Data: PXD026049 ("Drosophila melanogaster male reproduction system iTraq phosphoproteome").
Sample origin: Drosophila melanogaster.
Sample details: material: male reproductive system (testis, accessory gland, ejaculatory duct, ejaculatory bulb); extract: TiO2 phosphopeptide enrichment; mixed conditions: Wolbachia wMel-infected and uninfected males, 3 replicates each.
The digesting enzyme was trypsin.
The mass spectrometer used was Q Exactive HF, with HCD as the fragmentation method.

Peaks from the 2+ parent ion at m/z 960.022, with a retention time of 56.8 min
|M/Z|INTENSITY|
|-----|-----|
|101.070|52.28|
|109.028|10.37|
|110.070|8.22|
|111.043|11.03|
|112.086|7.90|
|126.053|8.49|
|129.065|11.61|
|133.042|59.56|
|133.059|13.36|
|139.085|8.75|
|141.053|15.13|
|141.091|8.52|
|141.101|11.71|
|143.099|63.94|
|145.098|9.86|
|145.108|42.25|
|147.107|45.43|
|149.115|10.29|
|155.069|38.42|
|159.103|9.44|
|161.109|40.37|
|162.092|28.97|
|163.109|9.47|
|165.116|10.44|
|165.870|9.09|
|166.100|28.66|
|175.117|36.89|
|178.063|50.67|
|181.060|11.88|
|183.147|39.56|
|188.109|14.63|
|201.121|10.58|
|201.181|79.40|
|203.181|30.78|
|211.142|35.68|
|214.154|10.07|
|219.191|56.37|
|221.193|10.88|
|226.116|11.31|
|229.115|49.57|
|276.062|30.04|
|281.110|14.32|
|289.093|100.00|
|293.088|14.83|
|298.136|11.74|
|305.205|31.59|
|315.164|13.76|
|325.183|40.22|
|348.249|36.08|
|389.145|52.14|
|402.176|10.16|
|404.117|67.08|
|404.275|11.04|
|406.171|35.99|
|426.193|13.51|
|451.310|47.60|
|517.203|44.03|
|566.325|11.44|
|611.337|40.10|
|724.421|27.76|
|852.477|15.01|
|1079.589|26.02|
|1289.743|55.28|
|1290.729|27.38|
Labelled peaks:
immonium C(cam) 133.042
y8 1289.743
immonium Q 101.070
b3 389.145
b2 229.115
y1 451.310
b4 517.203
y2 611.337
y3 724.421
y6 1079.589
y4 852.477
a2 201.121
Best hit: IDC(cam)QLPINLQLC(cam)K(itraq8) [0.99]
Bonds covered: 9 of 12 | Stretches of unproven order: I1-D2, P6-I7, N8-L9